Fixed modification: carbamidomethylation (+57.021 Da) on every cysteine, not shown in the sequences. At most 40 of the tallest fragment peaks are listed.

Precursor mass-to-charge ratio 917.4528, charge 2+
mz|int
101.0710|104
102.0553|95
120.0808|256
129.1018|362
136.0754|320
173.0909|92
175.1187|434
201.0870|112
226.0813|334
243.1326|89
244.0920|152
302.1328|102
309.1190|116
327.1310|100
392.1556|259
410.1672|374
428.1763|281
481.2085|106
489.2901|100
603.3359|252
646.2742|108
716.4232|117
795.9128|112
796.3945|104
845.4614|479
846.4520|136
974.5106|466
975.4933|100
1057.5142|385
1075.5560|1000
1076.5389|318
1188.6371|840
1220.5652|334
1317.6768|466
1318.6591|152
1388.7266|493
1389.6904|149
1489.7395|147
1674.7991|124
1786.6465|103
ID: ENTTAELTEEINKWR, 99%
PTMs: none
Calculated mass: 1832.8905 Da
Precursor error: +0.3 ppm
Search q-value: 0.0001
Protein: Hyaluronan mediated motility receptor (HMMR, O75330)
Observed mass: 1832.891 Da
Order taken from the database: E1-N2, K13-W14
Fragment assignments:
175.1187 → y1 +R
489.2901 → y3 +KW
603.3359 → y4 +N
716.4232 → y5 +I
845.4614 → y6 +E
974.5106 → y7 +E
1075.5560 → y8 +T
1188.6371 → y9 +L
1317.6768 → y10 +E
1388.7266 → y11 +A
1489.7395 → y12 +T
795.9128 → y13²⁺ +T
244.0920 → b2 +EN
646.2742 → b6
226.0813 → b2-H2O
327.1310 → b3-H2O
428.1763 → b4-H2O
102.0553 → a1
173.0909 → internal TA
201.0870 → internal AE
243.1326 → internal EL
302.1328 → internal TAE

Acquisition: The sample derives from Homo sapiens. Recorded for this sample: strain: MCF7; material: whole cell lysate; extract: affinity pull-down on immobilised UNC0965 (biotinylated UNC0638). Proteins were cut into peptides with trypsin. The experiment used Q Exactive as its mass spectrometer. Charge deconvolution was applied to those fragments whose charge was readable.